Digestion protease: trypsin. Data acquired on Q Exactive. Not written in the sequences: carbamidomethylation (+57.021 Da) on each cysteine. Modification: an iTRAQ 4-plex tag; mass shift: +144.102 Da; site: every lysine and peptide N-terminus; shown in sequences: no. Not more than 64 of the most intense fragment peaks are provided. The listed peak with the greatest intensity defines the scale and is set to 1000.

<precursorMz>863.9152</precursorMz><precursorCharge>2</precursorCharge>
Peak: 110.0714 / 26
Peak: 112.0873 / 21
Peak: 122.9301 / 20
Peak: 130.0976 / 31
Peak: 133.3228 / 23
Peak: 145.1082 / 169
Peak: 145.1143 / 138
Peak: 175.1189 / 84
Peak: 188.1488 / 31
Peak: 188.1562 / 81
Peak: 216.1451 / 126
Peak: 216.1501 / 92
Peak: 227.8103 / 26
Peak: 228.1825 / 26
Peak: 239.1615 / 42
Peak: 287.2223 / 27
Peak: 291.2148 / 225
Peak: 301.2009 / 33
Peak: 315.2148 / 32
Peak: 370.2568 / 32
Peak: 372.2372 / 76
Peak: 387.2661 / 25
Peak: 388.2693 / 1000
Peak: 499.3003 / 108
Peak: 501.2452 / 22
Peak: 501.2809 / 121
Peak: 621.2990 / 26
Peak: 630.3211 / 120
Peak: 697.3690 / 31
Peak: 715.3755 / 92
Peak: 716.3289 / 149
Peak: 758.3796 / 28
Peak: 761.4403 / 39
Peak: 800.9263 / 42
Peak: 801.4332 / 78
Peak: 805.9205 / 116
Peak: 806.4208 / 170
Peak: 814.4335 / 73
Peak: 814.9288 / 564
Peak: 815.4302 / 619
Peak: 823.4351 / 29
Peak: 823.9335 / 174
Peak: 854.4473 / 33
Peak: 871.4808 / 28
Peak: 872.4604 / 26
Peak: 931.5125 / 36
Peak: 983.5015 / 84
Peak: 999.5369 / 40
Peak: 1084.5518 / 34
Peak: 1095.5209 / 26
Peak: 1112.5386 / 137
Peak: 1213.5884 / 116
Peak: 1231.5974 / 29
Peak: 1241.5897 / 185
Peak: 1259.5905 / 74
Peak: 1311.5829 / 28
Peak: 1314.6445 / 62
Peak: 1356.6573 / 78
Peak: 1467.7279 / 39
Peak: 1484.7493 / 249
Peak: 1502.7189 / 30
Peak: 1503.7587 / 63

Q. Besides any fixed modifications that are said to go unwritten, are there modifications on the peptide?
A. Yes. Modification(s): phosphorylation on S8.

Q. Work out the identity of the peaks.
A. y_1+ +K at 291.2148; y_2+ +P at 388.2693; b_1+ +A at 216.1451; b_2+ +V at 315.2148; b_3+ +G at 372.2372; b_4+ +E at 501.2809; b_5+ +E at 630.3211; b_6+ +Q at 758.3796; y_2-H2O+ at 370.2568; y_3-H2O+ at 499.3003; y_5-H3PO4+ at 715.3755; y_6-H3PO4+ at 871.4808; y_7-H3PO4+ at 999.5369; y_10-H3PO4+ at 1314.6445; b_8-H3PO4+ at 983.5015; b_9-H3PO4+ at 1112.5386; b_10-H3PO4+ at 1241.5897; b_10-H3PO4++ at 621.2990; a_1+ at 188.1488; a_2+ at 287.2223; p-H3PO4++ at 814.9288; Imm-R-NH3 at 112.0873; cleaved tag at 145.1082; p-H3PO4++ M+1 at 815.4302

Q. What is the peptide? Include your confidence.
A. AVGEEQRS(ph)EEPK (0.99)

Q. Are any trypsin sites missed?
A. 1 skipped, after R7.

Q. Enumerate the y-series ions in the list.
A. y1 and y2.